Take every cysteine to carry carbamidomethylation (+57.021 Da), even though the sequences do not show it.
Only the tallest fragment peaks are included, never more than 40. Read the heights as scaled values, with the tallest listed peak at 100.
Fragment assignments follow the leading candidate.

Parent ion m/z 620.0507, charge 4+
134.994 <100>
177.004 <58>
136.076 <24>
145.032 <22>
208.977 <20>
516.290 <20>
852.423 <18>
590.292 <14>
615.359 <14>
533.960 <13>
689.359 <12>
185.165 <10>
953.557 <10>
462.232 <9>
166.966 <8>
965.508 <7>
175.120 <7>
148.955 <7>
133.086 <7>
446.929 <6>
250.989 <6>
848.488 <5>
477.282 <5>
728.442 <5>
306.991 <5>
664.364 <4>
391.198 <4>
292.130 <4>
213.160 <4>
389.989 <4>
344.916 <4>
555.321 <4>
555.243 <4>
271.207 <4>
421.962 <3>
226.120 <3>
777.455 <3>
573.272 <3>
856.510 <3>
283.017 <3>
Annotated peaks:
Imm-Y 136.076
y7 852.423
y5 590.292
y6 689.359
a2 185.165
y4 462.232
y8 965.508
y1 175.120
y3 391.198
b2 213.160
Proposed peptides:
1) VIGGLDYEEASSYQIYVQATDR - probable
PTMs: none
Elemental formula: C109H165N27O39
Theoretical neutral mass: 2476.1758 Da
Cleavages seen: 8 of 21
Protein: Protocadherin alpha-C2 (PCDHAC2, Q9Y5I4)
Neutral mass: 2476.174 Da

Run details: Taxon: Homo sapiens. Enzymatic digestion was performed using trypsin. Fragmentation mode: HCD.